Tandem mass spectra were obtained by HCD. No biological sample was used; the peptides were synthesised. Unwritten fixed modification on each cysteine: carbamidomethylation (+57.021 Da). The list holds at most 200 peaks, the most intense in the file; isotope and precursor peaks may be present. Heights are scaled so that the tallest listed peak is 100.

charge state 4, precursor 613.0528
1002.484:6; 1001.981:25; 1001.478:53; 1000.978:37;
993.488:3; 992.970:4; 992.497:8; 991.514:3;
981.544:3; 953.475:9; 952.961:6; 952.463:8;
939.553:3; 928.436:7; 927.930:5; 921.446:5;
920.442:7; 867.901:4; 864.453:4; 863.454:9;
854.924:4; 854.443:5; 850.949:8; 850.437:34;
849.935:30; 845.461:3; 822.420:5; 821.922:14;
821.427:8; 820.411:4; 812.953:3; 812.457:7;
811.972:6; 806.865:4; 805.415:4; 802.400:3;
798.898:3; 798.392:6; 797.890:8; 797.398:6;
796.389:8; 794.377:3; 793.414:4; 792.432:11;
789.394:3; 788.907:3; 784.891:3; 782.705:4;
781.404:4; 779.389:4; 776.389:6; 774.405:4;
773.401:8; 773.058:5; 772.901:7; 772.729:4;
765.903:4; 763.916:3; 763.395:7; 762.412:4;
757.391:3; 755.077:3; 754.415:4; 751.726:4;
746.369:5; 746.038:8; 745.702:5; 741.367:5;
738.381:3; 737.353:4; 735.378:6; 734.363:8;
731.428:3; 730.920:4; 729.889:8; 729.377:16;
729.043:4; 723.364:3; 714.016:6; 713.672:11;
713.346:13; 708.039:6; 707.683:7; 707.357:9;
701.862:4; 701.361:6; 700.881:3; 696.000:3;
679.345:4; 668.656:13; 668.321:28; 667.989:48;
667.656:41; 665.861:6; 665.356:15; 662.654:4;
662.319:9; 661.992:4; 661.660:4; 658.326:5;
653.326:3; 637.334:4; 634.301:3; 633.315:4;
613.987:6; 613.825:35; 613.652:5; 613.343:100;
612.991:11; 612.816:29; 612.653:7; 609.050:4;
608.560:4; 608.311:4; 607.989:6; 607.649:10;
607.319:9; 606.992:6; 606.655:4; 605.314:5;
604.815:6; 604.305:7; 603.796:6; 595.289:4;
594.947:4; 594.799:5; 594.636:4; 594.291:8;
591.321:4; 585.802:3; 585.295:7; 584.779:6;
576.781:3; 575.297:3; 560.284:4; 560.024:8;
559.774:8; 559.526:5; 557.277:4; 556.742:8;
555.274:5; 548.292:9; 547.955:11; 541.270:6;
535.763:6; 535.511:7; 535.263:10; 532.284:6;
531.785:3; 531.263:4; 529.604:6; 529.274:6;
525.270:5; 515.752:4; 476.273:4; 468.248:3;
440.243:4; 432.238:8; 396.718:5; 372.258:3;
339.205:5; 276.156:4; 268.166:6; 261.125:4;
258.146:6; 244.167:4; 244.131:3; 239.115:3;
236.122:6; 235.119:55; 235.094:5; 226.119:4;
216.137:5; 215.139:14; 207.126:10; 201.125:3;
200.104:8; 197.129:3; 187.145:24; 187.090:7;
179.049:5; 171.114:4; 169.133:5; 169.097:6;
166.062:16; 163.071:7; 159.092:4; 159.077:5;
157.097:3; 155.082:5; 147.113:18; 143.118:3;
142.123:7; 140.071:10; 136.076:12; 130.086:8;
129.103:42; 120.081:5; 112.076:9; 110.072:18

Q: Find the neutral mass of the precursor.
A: (m/z − 1.00728) × 4 = 2448.182 Da.

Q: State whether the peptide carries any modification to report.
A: None to report.

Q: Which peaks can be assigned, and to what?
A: 110.072: immonium H; 129.103: y1-H2O; 130.086: y1-NH3; 136.076: immonium Y; 147.113: y1; 159.092: immonium W; 187.145: a2; 197.129: b2-H2O; 215.139: b2; 258.146: y2-H2O; 276.156: y2; 476.273: y4; 515.752: y8-H2O++; 535.263: y12+++; 559.526: y18++++; 559.774: y18++++ isotope; 560.024: y18++++ 2nd isotope; 584.779: y9-NH3++; 585.295: int(RYHQ); 608.560: precursor-H2O++++; 667.656: y16+++; 667.989: y16+++ isotope; 668.321: y16+++ 2nd isotope; 668.656: y16+++ 3rd isotope; 701.361: b12++; 701.862: b12++ isotope; 713.346: y17+++; 734.363: y6; 745.702: y18+++; 746.038: y18+++ isotope; 746.369: y18+++ 2nd isotope; 779.389: y19+++; 802.400: y12++; 920.442: y7; 921.446: y7 isotope; 952.463: y15++; 952.961: y15++ isotope; 1000.978: y16++; 1001.478: y16++ isotope; 1001.981: y16++ 2nd isotope; 1002.484: y16++ 3rd isotope

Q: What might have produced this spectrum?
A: {"ITPHPGNEVRYHQWEESLEK": "99%"}